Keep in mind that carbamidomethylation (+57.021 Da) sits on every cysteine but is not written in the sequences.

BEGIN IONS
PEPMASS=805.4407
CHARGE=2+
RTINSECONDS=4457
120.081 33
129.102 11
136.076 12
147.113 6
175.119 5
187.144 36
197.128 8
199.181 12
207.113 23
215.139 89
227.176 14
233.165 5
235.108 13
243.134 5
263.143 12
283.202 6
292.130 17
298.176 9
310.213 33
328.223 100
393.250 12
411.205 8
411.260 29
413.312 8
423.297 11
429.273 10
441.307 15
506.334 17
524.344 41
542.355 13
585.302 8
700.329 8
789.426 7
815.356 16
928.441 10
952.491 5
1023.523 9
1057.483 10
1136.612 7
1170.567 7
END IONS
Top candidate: IFNVLAYPEGFLAR, probability 90%
Modifications: none; Monoisotopic mass: 1608.8664 Da; Explained intensity: 12%; Bond coverage: 5 of 13; Residues the ladder does not order: I1-V4, P8-A13
Marked peaks: 175.119 -> y(1), 789.426 -> y(7), 952.491 -> y(8), 1023.523 -> y(9), 1136.612 -> y(10), 233.165 -> a(2), 120.081 -> immonium F, 136.076 -> immonium Y

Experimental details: The protease used was trypsin. The peptide ions were fragmented by HCD; the mass spectrometer was Orbitrap Exploris 480.